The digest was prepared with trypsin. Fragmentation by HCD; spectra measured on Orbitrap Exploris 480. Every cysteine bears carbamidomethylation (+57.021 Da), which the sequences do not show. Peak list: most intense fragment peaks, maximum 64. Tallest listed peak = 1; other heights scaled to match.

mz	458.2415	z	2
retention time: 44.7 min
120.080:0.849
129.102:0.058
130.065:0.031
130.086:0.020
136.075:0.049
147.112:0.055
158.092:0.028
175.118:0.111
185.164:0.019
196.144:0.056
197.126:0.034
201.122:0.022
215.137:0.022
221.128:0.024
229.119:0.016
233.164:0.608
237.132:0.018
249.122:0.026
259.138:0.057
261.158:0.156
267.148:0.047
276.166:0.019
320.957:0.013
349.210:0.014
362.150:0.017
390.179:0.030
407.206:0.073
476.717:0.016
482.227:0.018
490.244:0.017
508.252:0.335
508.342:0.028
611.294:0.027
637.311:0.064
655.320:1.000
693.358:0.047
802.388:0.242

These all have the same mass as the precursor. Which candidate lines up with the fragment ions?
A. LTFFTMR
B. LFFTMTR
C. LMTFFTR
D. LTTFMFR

B fits best.

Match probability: 0.99
Peaks accounted for: 655.320 y5, 120.080 imm. F, 233.164 a2, 508.252 y4, 802.388 y6, 261.158 b2, 175.118 y1, 407.206 y3, 637.311 y5-H2O, 259.138 y2-NH3, 390.179 y3-NH3, 158.092 y1-NH3, 249.122 internal FT, 221.128 internal FT-CO, 276.166 y2, 490.244 y4-H2O